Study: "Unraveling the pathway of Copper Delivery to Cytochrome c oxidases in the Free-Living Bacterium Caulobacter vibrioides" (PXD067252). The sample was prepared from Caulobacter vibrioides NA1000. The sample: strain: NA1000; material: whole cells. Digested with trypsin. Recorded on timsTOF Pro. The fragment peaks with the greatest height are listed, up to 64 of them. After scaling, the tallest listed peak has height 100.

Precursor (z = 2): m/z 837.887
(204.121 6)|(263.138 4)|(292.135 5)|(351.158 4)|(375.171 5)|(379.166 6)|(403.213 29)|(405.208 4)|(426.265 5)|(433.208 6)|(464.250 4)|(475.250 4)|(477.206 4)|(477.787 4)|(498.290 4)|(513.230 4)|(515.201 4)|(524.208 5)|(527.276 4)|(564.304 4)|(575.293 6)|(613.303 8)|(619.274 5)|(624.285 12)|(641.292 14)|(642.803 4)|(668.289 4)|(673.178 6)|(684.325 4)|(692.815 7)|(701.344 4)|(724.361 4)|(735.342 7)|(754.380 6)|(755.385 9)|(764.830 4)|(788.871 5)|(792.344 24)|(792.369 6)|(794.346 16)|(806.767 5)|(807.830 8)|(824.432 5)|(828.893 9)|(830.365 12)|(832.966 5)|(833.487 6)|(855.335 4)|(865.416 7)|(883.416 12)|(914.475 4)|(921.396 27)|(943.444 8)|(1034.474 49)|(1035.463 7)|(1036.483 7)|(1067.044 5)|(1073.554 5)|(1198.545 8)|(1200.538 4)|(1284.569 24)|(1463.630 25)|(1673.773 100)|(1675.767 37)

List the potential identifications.
1. GAYVSYLEGC[Carbamidomethyl]TAPMR: 99%

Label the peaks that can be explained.
403.213 -> y3, 575.293 -> y5, 735.342 -> y6, 792.344 -> y7, 921.396 -> y8, 1034.474 -> y9, 1284.569 -> y11, 641.292 -> b6, 754.380 -> b7, 883.416 -> b8, 865.416 -> b8-H2O, 828.893 -> precursor-H2O(2+)